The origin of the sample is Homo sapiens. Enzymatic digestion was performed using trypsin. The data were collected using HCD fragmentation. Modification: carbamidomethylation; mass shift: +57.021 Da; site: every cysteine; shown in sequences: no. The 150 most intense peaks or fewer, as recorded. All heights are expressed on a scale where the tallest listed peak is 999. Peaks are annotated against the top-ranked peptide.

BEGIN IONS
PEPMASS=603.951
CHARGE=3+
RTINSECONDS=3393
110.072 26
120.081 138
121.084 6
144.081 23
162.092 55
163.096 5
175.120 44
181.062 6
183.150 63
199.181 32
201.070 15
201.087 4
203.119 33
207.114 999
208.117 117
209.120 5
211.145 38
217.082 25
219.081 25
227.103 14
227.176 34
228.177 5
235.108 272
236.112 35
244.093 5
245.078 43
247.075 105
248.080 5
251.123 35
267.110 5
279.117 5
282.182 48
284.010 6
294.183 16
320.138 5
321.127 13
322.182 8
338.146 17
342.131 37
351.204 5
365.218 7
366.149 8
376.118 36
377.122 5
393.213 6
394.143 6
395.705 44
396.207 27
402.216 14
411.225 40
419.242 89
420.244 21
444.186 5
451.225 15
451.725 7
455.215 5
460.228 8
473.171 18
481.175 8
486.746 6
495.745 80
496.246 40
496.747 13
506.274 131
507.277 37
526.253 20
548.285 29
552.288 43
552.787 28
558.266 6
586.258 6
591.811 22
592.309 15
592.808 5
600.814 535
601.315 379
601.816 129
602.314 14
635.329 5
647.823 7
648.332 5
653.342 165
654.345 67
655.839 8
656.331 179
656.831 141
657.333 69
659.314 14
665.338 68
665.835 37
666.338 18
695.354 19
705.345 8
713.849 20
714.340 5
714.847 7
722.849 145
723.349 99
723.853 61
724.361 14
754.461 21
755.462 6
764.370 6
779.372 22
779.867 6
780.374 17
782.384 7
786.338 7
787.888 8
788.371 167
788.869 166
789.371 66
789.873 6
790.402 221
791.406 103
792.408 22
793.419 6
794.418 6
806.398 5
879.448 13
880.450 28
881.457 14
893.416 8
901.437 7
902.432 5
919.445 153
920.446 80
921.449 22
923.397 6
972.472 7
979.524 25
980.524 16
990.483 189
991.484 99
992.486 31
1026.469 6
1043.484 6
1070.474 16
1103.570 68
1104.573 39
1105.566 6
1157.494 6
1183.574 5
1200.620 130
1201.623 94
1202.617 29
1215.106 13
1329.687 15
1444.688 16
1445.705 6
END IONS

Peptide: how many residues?
It has 15 residues.

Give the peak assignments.
| m/z | ion |
|---|---|
| 175.120 | y1 +R |
| 419.242 | y3 +PF |
| 506.274 | y4 +S |
| 653.342 | y5 +F |
| 790.402 | y6 +H |
| 395.705 | y6^2+ |
| 919.445 | y7 +E |
| 460.228 | y7^2+ |
| 990.483 | y8 +A |
| 495.745 | y8^2+ |
| 1103.570 | y9 +L |
| 552.288 | y9^2+ |
| 1200.620 | y10 +P |
| 600.814 | y10^2+ |
| 665.338 | y11^2+ +Q[Deamidated] |
| 1444.688 | y12 +D |
| 722.849 | y12^2+ |
| 788.371 | y13^2+ +M |
| 235.108 | b2 +SF |
| 366.149 | b3 +M |
| 481.175 | b4 +D |
| 1157.494 | b10 |
| 402.216 | y3-NH3 |
| 635.329 | y5-H2O |
| 901.437 | y7-H2O |
| 451.225 | y7-H2O^2+ |
| 972.472 | y8-H2O |
| 591.811 | y10-H2O^2+ |
| 656.331 | y11-H2O^2+ |
| 713.849 | y12-H2O^2+ |
| 714.340 | y12-NH3^2+ |
| 779.372 | y13-H2O^2+ |
| 207.114 | a2 |
| 183.150 | internal PL-CO |
| 201.087 | internal AE |
| 211.145 | internal PL |
| 217.082 | internal DQ[Deamidated]-CO |
| 219.081 | internal MD-CO |
| 227.103 | internal Q[Deamidated]P |
| 245.078 | internal DQ[Deamidated] |
| 247.075 | internal MD |
| 251.123 | internal FM-CO |
| 267.110 | internal EH |
| 279.117 | internal FM |
| 282.182 | internal PLA |
| 320.138 | internal AEH-H2O |
| 338.146 | internal AEH |
| 342.131 | internal DQ[Deamidated]P |
| 376.118 | internal MDQ[Deamidated] |
| 394.143 | internal FMD |
| 411.225 | internal Q[Deamidated]PLA |
| 455.215 | internal DQ[Deamidated]PL |
| 473.171 | internal MDQ[Deamidated]P |
| 548.285 | internal PLAEH |
| 695.354 | internal PLAEHF |
| 110.072 | Imm-H |
| 120.081 | Imm-F |
| 121.084 | Imm-F M+1 |
| 208.117 | a2 M+1 |
| 209.120 | a2 M+2 |
| 236.112 | b2 M+1 |
| 248.080 | internal MD M+1 |
| 377.122 | internal MDQ[Deamidated] M+1 |
| 396.207 | y6^2+ M+1 |
| 420.244 | y3 M+1 |
| 451.725 | y7-H2O^2+ M+1 |
| 496.246 | y8^2+ M+1 |
| 496.747 | y8^2+ M+2 |
| 507.277 | y4 M+1 |
| 552.787 | y9^2+ M+1 |
| 592.309 | y10-H2O^2+ M+1 |
| 592.808 | y10-H2O^2+ M+2 |
| 601.315 | y10^2+ M+1 |
| 601.816 | y10^2+ M+2 |
| 602.314 | y10^2+ M+3 |
| 654.345 | y5 M+1 |
| 656.831 | y11-H2O^2+ M+1 |
| 657.333 | y11-H2O^2+ M+2 |
| 665.835 | y11^2+ M+1 |
| 666.338 | y11^2+ M+2 |
| 714.847 | y12-NH3^2+ M+1 |
| 723.349 | y12^2+ M+1 |
| 723.853 | y12^2+ M+2 |
| 724.361 | y12^2+ M+3 |
| 779.867 | y13-H2O^2+ M+1 |
| 788.869 | y13^2+ M+1 |
| 789.371 | y13^2+ M+2 |
| 789.873 | y13^2+ M+3 |
| 791.406 | y6 M+1 |
| 792.408 | y6 M+2 |
| 902.432 | y7-H2O M+1 |
| 920.446 | y7 M+1 |
| 921.449 | y7 M+2 |
| 991.484 | y8 M+1 |
| 992.486 | y8 M+2 |
| 1104.573 | y9 M+1 |
| 1201.623 | y10 M+1 |
| 1202.617 | y10 M+2 |

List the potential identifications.
SFMDQ[Deamidated]PLAEHFSPFR, 99%

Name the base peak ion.
m/z 207.114 is due to a2, that is, the first 2 residues (SF), charge 1+, minus CO.

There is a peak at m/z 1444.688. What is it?
m/z: 1444.688 | Ion: y12 | Description: the last 12 residues (DQPLAEHFSPFR), charge 1+